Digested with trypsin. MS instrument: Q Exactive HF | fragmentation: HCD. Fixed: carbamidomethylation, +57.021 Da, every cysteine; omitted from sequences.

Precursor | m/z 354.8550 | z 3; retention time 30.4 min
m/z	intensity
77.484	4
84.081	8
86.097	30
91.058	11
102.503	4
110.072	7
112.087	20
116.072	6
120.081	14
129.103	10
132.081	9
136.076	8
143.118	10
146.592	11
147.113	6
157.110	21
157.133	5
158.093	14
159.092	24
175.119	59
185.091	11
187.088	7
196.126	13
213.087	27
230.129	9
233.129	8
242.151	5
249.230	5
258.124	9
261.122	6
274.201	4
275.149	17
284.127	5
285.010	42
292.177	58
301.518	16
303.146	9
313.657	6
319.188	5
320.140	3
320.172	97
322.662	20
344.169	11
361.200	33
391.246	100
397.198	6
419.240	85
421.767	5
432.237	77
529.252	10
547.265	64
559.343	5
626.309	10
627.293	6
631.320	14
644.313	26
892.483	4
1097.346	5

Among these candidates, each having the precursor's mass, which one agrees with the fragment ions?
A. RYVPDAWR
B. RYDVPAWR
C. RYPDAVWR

The peptide is RYVPDAWR (A). Tally of matched b and y ions: 9 for A, 5 for B and 3 for C.

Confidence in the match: confident, 99%
Ion assignments: 175.12 (y1); 361.20 (y2); 432.24 (y3); 547.27 (y4); 644.31 (y5); 322.66 (y5 2+); 320.17 (b2); 419.24 (b3); 631.32 (b5); 157.11 (y1-H2O); 158.09 (y1-NH3); 344.17 (y2-NH3); 529.25 (y4-H2O); 626.31 (y5-H2O); 627.29 (y5-NH3); 313.66 (y5-H2O 2+); 303.15 (b2-NH3); 292.18 (a2); 391.25 (a3); 185.09 (internal-PD-CO); 213.09 (internal-PD); 230.13 (internal-AW-CO); 258.12 (internal-AW); 284.13 (internal-PDA); 112.09 (imm(R-NH3)); 136.08 (imm(Y)); 159.09 (imm(W))